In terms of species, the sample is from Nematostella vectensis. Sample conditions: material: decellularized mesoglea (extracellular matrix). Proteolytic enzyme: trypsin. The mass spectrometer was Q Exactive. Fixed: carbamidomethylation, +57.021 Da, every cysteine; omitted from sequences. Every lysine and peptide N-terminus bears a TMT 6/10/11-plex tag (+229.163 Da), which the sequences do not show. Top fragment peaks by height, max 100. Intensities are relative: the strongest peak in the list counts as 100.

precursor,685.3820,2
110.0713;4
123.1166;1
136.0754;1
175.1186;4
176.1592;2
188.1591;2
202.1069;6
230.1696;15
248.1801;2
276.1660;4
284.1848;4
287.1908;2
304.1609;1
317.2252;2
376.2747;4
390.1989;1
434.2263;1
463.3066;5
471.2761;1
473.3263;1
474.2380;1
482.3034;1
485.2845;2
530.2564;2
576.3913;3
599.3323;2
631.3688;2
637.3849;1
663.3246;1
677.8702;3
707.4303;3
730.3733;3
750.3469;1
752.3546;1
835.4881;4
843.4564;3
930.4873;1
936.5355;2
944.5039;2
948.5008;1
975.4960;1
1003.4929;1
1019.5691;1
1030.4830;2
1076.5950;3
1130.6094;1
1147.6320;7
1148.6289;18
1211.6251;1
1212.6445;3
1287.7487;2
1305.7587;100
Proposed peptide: GM[Oxidation]TQMLSK
Posterior probability: 0.90
PTMs: oxidation on M2
Formula: C52[13C]8H106N12[15N]2O17S2
Monoisotopic mass: 1368.7511 Da
Precursor error: -1.2 ppm
Explained intensity: 20%
Bonds covered: 7 of 7
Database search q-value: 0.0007
Measured neutral mass: 1368.749 Da
Order not fixed by the main ion series: none
Fragment annotation:
tag ion	230.1696
b_1	287.1908
y_1	376.2747
b_2	434.2263
y_2	463.3066
b_3-CH4SO	471.2761
y_3	576.3913
b_4-CH4SO	599.3323
y_4	707.4303
b_5-CH4SO	730.3733
y_5	835.4881
b_6-CH4SO	843.4564
b_7-CH4SO	930.4873
y_6	936.5355
y_7-CH4SO	1019.5691